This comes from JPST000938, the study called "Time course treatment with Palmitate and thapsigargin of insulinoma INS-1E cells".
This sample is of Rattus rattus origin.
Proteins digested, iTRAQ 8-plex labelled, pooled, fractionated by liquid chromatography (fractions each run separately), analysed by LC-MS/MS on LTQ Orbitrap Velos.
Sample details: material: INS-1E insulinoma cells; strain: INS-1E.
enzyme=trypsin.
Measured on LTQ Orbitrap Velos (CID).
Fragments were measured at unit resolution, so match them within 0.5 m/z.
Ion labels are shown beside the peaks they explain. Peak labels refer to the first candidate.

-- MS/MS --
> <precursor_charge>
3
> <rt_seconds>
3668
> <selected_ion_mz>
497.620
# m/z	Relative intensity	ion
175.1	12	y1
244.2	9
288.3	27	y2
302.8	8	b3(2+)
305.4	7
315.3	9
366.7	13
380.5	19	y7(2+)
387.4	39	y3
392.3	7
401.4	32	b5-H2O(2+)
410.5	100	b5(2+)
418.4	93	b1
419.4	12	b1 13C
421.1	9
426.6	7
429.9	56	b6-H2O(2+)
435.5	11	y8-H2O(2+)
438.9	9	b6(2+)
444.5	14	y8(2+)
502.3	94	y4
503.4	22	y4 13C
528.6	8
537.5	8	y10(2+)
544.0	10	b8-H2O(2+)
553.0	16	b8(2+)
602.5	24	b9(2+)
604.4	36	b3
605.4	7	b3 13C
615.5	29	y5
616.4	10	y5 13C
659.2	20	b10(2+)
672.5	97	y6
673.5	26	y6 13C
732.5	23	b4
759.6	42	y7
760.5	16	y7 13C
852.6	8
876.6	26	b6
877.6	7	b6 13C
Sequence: [iTRAQ8plex]-LADQSGLDVIR
Assignment confidence: 99%
Not ruled out: nothing close
Calculated mass: 1489.8407 Da | Residues whose order the peaks leave open: A2-D3